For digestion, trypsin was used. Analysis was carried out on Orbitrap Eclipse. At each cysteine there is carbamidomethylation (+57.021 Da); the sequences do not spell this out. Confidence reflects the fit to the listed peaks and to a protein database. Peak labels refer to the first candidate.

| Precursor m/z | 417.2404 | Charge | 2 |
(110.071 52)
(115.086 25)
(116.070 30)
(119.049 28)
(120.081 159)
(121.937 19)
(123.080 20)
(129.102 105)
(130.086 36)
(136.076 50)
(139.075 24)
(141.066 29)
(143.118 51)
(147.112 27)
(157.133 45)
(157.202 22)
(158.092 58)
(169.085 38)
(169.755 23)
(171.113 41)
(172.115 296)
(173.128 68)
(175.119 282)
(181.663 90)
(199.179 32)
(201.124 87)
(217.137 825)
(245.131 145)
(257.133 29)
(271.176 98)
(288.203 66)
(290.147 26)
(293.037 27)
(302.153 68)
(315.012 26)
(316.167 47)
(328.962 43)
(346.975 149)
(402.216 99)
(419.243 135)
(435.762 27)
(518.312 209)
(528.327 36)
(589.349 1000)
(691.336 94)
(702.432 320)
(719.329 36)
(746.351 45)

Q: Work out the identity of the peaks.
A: y1 at 175.119; y2 at 288.203; y3 at 419.243; y4 at 518.312; y5 at 589.349; y6 at 702.432; b2 at 245.131; b3 at 316.167; y1-NH3 at 158.092; y2-NH3 at 271.176; y3-NH3 at 402.216; a2 at 217.137; internal AV-CO at 143.118; internal AV at 171.113; internal AVM at 302.153

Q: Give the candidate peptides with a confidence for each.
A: MLAVMLR
Reliability: 99%

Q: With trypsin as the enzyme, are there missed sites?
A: Zero missed sites.

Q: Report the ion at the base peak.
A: m/z 589.349 is assigned as y5, that is, the last 5 residues (AVMLR), charge 1+.